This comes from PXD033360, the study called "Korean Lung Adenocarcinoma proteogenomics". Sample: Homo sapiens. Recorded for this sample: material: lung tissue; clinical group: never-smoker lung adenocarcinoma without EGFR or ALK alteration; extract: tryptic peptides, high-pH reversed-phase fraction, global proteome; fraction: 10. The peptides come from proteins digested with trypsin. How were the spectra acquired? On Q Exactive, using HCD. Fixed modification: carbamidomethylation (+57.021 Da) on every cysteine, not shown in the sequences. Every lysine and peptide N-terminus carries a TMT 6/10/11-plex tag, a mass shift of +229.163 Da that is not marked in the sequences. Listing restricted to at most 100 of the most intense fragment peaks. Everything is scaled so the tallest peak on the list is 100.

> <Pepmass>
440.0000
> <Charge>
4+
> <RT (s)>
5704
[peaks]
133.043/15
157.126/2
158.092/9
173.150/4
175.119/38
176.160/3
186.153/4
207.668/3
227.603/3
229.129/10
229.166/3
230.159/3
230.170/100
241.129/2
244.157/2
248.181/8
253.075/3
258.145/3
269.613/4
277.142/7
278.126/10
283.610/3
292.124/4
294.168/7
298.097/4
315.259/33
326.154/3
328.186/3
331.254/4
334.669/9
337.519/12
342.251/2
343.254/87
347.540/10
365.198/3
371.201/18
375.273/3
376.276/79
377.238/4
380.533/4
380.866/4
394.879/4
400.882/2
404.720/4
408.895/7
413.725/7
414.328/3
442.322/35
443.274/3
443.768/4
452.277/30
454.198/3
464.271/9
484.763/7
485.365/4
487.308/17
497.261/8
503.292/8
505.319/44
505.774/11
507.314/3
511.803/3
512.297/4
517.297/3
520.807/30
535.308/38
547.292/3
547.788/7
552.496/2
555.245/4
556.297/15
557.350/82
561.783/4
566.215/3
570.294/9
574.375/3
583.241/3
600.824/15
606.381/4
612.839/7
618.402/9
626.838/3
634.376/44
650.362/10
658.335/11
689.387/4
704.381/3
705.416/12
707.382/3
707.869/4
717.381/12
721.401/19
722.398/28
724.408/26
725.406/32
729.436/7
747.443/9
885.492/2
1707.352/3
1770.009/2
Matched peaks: 376.276: y1, 505.319: y2, 618.402: y3, 747.443: y4, 452.277: y5^2+, 520.807: y6^2+, 347.540: y6^3+, 600.824: y7^2+, 400.882: y7^3+, 658.335: y8^2+, 707.869: y9^2+, 343.254: b1, 442.322: b2, 557.350: b3, 717.381: b4, 505.774: b6^2+, 337.519: b6^3+, 570.294: b7^2+, 380.533: b7^3+, 626.838: b8^2+, 487.308: y2-18, 244.157: y2-18^2+, 729.436: y4-18, 443.274: y5-18^2+, 443.768: y5-17^2+, 511.803: y6-18^2+, 512.297: y6-17^2+, 497.261: b6-17^2+, 561.783: b7-17^2+, 315.259: a1, 414.328: a2, 689.387: a4, 294.168: internal HR, 298.097: internal CH, 454.198: internal CHR, 583.241: internal CHRE, 133.043: immonium C(cam), 230.170: intact tag, 380.866: b7^3+ M+1
Peptide candidates: {"LVDCHRELEK": "confident"}
PTMs: only the fixed ones | Precursor mass error: +0.1 ppm | Bonds covered: 9 of 9 | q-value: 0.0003 | Protein's organism: Homo sapiens | Observed mass: 1755.971 Da